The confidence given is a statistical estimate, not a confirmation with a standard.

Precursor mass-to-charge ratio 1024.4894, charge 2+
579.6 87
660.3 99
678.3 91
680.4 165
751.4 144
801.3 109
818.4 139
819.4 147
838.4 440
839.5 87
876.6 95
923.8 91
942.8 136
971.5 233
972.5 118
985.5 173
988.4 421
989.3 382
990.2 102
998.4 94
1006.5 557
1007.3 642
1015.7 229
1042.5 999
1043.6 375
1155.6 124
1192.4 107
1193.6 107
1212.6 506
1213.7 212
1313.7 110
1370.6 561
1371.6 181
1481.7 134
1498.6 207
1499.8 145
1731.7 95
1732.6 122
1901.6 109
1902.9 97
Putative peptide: NSNSFQGTGIGFSATFDAVK, probability 0.99
Molecular formula: C90H134N24O31
Precursor mass error: -0.2 ppm
Share of listed intensity explained: 76%
Bonds covered: 15 of 19
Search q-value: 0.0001
Precursor neutral mass: 2046.964 Da
Fragment matches: {"579.6": "y5", "680.4": "y6", "751.4": "y7", "838.4": "y8", "985.5": "y9", "1042.5": "y10", "1155.6": "y11", "1212.6": "y12", "1313.7": "y13", "1370.6": "y14", "1498.6": "y15", "1732.6": "y17", "923.8": "y18++", "678.3": "b6", "1006.5": "b10", "1731.7": "b17", "1901.6": "b19", "1481.7": "y15-NH3", "660.3": "b6-H2O", "818.4": "b8-H2O", "819.4": "b8-NH3", "988.4": "b10-H2O", "1192.4": "b12-H2O", "1015.7": "p-H2O++", "839.5": "y8 isotope", "1043.6": "y10 isotope", "1213.7": "y12 isotope", "1371.6": "y14 isotope", "1499.8": "y15 isotope"}

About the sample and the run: Species in the dataset: Bathymodiolus thermophilus and Bathymodiolus azoricus. The digesting enzyme was trypsin. Fragment m/z values are accurate only to about 0.5.